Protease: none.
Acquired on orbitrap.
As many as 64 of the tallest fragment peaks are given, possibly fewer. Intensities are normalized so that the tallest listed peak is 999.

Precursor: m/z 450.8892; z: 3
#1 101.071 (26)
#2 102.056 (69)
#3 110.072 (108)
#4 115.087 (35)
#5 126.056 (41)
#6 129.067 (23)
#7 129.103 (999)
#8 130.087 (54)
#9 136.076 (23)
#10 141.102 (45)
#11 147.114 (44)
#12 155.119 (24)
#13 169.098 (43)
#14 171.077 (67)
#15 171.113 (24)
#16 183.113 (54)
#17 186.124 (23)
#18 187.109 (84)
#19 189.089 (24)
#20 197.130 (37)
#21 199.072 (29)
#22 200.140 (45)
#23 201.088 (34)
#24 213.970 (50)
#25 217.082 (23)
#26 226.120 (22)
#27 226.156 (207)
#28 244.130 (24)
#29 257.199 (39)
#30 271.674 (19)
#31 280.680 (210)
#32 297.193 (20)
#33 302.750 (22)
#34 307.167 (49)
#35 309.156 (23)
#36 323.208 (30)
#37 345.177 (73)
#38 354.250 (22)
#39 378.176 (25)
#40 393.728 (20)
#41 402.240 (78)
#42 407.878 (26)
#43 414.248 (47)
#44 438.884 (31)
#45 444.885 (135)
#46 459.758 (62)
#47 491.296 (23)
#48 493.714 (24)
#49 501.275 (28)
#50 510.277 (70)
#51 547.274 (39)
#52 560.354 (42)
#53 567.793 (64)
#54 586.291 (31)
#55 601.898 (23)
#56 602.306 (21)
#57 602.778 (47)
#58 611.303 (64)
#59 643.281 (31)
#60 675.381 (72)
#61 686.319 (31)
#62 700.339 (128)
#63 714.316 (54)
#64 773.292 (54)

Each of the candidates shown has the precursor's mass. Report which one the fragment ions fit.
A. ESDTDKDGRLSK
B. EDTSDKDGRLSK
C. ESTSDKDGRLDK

Answer A: ESDTDKDGRLSK. Matches among the b and y ions: 11 for A, 8 for B and 5 for C.

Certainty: 99%
Assignments: 129.103 = y_1-H2O, 280.680 = y_5++, 444.885 = precursor-H2O+++, 402.240 = y_7++, 345.177 = TDK internal, 675.381 = y_6, 510.277 = y_9++, 102.056 = a_1, 567.793 = y_10++, 611.303 = y_11++, 459.758 = y_8++, 773.292 = b_7-H2O, 130.087 = y_1-NH3, 414.248 = GRLS internal, 602.778 = b_11++, 147.114 = y_1, 560.354 = y_5, 199.072 = b_2-H2O, 501.275 = y_9-H2O++, 407.878 = y_11+++, 493.714 = b_9-H2O++, 189.089 = a_2, 217.082 = b_2, 602.306 = y_11-H2O++, 393.728 = y_7-NH3++, 271.674 = y_5-H2O++